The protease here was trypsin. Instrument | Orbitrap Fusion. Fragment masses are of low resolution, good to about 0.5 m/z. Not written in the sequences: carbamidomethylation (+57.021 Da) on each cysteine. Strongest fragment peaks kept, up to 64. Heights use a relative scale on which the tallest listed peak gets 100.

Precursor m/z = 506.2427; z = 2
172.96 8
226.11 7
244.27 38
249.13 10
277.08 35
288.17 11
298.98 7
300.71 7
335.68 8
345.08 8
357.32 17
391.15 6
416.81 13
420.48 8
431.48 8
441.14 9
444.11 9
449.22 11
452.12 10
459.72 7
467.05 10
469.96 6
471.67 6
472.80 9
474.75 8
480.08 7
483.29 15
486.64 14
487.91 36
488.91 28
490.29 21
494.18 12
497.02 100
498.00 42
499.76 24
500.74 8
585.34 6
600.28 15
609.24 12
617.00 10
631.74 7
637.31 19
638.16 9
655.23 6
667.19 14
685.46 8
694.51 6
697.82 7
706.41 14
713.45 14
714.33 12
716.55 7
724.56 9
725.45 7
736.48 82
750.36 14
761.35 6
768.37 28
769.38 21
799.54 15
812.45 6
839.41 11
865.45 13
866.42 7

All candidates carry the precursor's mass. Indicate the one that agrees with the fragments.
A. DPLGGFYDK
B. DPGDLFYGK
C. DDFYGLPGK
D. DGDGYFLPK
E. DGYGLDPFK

D, sequence DGDGYFLPK. Series b and y, matched ions: 4 for A, 4 for B, 5 for C, 13 for D and 7 for E.

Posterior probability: 99%
Marked peaks:
mz,ion
244.27,y2
288.17,b3
345.08,b4
357.32,y3
420.48,y7^2
490.29,b5-H2O
497.02,precursor-H2O^2
637.31,b6-H2O
638.16,b6-H2O+i
655.23,b6
724.56,y6
750.36,b7-H2O
768.37,b7
839.41,y7
865.45,b8
866.42,b8+i